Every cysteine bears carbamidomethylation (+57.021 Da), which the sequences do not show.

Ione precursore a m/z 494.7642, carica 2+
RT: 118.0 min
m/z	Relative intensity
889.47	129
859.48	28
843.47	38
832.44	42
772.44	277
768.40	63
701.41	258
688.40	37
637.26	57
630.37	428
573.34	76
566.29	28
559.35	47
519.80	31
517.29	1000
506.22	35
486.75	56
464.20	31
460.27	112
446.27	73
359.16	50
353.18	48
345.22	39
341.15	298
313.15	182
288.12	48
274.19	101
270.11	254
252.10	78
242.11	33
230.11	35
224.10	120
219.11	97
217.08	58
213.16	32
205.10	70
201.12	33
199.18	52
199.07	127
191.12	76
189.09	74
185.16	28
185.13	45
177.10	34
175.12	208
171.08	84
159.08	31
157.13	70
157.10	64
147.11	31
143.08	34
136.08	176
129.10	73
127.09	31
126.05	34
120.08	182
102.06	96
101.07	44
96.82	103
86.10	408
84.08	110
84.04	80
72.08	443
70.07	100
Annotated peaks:
- 175.12: y1 +R
- 274.19: y2 +V
- 460.27: y3 +W
- 517.29: y4 +G
- 630.37: y5 +L
- 701.41: y6 +A
- 772.44: y7 +A
- 859.48: y8 +S
- 217.08: b2 +ES
- 288.12: b3 +A
- 359.16: b4 +A
- 199.07: b2-H2O
- 270.11: b3-H2O
- 341.15: b4-H2O
- 102.06: a1
- 189.09: a2
- 143.08: int AA
- 157.13: int AL-CO
- 159.08: int SA
- 185.13: int AL
- 230.11: int SAA
- 72.08: immonium V
- 84.04: immonium E-H2O
- 86.10: immonium L/I
Top hit: ESAALGWVR (0.99)
Formula: C44H69N13O13 | Mass error: +0.1 ppm | Matched intensity: 63% | Stretches of unproven order: none

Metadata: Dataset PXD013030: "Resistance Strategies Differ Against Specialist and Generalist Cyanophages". Conditions of this sample: organism: Synechococcus; treatment: uninfected. The proteins underwent trypsin digestion. Tandem mass spectra were obtained on Q Exactive by means of HCD fragmentation.